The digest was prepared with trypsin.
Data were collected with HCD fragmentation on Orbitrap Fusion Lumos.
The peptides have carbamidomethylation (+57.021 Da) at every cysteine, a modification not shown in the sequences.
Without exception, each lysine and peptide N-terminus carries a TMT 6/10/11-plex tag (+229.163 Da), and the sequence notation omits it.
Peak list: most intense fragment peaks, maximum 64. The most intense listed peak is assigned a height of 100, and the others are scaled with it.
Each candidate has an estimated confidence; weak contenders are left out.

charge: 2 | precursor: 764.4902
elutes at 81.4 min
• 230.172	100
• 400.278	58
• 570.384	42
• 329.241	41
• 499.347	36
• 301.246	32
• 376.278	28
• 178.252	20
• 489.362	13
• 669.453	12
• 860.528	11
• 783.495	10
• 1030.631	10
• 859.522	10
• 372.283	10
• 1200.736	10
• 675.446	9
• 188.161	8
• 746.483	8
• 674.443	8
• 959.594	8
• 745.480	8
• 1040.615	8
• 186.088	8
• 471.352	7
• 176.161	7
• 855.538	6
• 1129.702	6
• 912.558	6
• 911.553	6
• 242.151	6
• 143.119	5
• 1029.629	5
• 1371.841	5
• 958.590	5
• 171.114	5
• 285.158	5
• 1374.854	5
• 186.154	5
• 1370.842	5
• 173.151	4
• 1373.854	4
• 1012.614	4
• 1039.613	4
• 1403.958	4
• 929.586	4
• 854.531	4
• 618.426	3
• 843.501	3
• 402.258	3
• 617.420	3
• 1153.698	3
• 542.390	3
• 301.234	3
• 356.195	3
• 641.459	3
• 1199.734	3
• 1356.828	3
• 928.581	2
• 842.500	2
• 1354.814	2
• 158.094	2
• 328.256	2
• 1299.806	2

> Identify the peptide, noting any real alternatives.
* VAVAVNAGQIK: 0.99

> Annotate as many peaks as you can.
143.12  internal AV-CO
158.09  internal NA-CO
171.11  internal AV
186.09  internal NA
230.17  intact tag
242.15  internal QI
285.16  internal AVN
301.25  a1
329.24  b1
356.20  internal AVNA
372.28  a2
376.28  y1
400.28  b2
471.35  a3
489.36  y2
499.35  b3
542.39  a4
570.38  b4
617.42  y3
641.46  a5
669.45  b5
674.44  y4
745.48  y5
783.50  b6
842.50  y6-NH3
854.53  b7
859.52  y6
860.53  y6 M+1
911.55  b8
912.56  b8 M+1
958.59  y7
1029.63  y8
1039.61  b9
1199.73  y10

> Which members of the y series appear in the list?
y1, y2, y3, y4, y5, y6, y7, y8 and y10.

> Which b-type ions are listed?
b1, b2, b3, b4, b5, b6, b7, b8 and b9.